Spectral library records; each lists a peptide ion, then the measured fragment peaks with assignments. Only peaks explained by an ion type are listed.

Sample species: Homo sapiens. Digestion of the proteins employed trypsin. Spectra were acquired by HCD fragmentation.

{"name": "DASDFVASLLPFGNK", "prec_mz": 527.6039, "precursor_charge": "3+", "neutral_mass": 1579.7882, "peaks": [[946.537, 120, "y9"], [875.495, 129, "y8"], [793.335, 48, "b8"], [788.464, 66, "y7"], [775.321, 91, "b8-H2O"], [706.304, 50, "b7"], [675.382, 188, "y6"], [635.266, 105, "b6"], [617.258, 57, "b6-H2O"], [562.299, 999, "y5"], [545.274, 98, "y5-NH3"], [536.199, 130, "b5"], [465.247, 164, "y4"], [416.192, 96, "PFGN internal"], [389.130, 72, "b4"], [350.134, 115, "SDF internal"], [318.177, 258, "y3"], [302.149, 78, "PFG internal"], [281.653, 207, "y5 2+"], [263.103, 51, "DF internal"], [261.155, 67, "y2"], [245.129, 66, "PF internal"], [217.134, 118, "PF-CO internal"], [201.123, 81, "SL internal"], [187.071, 162, "b2"], [173.129, 88, "SL-CO internal"], [159.077, 286, "a2"], [147.113, 95, "y1"], [129.102, 137, "y1-H2O"], [120.081, 275, "F immonium"]]}
Estimated confidence: 99%